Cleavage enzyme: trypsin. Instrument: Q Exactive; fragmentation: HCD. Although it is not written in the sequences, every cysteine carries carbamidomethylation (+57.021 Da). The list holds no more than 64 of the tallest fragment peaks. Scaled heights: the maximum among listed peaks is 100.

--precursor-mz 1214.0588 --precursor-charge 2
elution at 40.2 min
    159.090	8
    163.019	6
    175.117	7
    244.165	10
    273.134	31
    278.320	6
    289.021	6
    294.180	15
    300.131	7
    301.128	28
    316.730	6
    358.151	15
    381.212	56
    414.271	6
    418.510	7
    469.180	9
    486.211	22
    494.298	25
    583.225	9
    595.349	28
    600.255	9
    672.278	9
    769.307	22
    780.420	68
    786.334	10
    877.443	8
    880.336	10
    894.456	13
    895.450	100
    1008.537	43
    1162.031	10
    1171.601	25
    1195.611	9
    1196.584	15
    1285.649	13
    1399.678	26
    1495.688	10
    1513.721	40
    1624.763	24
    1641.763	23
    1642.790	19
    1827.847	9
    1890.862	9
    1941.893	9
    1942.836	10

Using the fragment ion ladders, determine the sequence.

Neutral precursor mass: 2426.103 Da, from m/z 1214.0588 at charge 2+.

The y ions, taken from the C-terminus, build up from water plus a proton (19.018):
y2 294.180: +275.162 = maybe F + K; order not shown
y3 381.212: +87.032 = S
y4 494.298: +113.086 = L/I
y5 595.349: +101.051 = T
y7 780.420: +185.071 = maybe A + N, or G + Q; order not shown
y8 895.450: +115.030 = tentatively D
y9 1008.537: +113.087 = L/I
y10 1171.601: +163.064 = Y
y11 1285.649: +114.048 = N
y12 1399.678: +114.029 = N
y13 1513.721: +114.043 = N
y14 1641.763: +128.042 = Q
y15 1827.847: +186.084 = W
y16 1941.893: +114.046 = N
How far from the last y ion to MH+? 485.22 = an unassigned stretch

b ladder, starting at 1.007 for a proton, read from the N-terminus:
b2 301.128: +300.121 = maybe H + Y, or N + W; order not shown
b3 358.151: +57.023 = G
b4 486.211: +128.060 = Q
b5 600.255: +114.044 = N
b6 786.334: +186.079 = W

Putting the steps together: {300.121}GQNWQNNNYL{115.030}{185.071}TLS{275.162}. This is not a full sequence. I and L are not distinguished.

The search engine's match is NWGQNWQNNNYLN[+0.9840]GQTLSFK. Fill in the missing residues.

- NW: calculated 300.122, observed 300.121
- N[+0.9840]: calculated 115.027, observed 115.030
- GQ: calculated 185.080, observed 185.071
- FK: calculated 275.163, observed 275.162
Whole peptide: calculated 2426.104 Da, measured 2426.103.

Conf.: confident
Peak identities:
m/z 159.090: imm(W)
m/z 273.134: a2
m/z 294.180: y2
m/z 300.131: internal-GQN
m/z 301.128: b2
m/z 358.151: b3
m/z 381.212: y3
m/z 469.180: b4-NH3
m/z 486.211: b4
m/z 494.298: y4
m/z 583.225: b5-NH3
m/z 595.349: y5
m/z 600.255: b5
m/z 769.307: b6-NH3
m/z 780.420: y7
m/z 786.334: b6
m/z 877.443: y8-H2O
m/z 895.450: y8
m/z 1008.537: y9
m/z 1171.601: y10
m/z 1285.649: y11
m/z 1399.678: y12
m/z 1495.688: y13-H2O
m/z 1513.721: y13
m/z 1624.763: y14-NH3
m/z 1641.763: y14
m/z 1827.847: y15
m/z 1941.893: y16